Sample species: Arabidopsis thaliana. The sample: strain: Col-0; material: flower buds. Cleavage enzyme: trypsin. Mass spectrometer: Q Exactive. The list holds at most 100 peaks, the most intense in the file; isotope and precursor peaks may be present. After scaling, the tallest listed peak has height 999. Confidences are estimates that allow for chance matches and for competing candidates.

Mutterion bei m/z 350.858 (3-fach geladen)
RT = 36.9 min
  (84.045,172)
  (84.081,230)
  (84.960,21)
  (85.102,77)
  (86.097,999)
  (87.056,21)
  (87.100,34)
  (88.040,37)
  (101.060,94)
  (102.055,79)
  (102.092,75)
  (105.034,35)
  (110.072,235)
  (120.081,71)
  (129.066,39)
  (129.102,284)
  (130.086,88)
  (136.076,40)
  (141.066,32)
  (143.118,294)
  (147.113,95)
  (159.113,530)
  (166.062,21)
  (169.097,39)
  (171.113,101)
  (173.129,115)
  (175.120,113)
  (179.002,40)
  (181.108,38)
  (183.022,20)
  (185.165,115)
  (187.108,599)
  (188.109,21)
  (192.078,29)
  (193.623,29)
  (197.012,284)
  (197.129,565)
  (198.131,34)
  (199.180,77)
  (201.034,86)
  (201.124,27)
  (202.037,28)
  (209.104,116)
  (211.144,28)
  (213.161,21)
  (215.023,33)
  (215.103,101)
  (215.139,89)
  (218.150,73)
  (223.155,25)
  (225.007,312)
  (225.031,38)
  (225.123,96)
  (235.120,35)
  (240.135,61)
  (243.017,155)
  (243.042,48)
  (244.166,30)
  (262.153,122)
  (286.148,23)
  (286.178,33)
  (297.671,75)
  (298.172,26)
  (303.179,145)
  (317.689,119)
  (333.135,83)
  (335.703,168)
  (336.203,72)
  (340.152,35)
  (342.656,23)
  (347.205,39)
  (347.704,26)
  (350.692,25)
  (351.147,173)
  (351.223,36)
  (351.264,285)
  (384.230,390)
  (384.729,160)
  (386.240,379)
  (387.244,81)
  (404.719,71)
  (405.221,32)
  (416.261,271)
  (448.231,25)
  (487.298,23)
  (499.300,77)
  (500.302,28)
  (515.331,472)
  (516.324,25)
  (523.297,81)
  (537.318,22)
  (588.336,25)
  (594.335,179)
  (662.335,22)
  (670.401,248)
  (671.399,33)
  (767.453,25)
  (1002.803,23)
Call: ELDVAHPAAK
Est. probability: 99%
Modified residues: none
Formula: C46H75N13O15
Monoisotopic mass: 1049.5506 Da
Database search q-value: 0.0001
Residues whose order the peaks leave open: E1-L2, P7-A8
Explained peaks: 86.097 imm. L/I, 386.240 y4, 129.102 y1-18, 110.072 imm. H, 84.081 imm. K-17, 594.335 y6, 84.045 imm. E-18, 262.153 y5(2+), 225.123 b2-18, 147.113 y1, 215.139 a2, 130.086 y1-17, 523.297 y5, 387.244 y4 iso1, 102.055 a1, 297.671 y6(2+), 218.150 y2, 404.719 y8(2+), 240.135 int. PAA, 347.205 y7(2+), 88.040 imm. D, 340.152 b3-18, 87.100 imm. L/I iso1, 405.221 int. VAHP, 193.623 y4(2+), 201.124 y2-17, 298.172 y6(2+) iso1, 347.704 y7(2+) iso1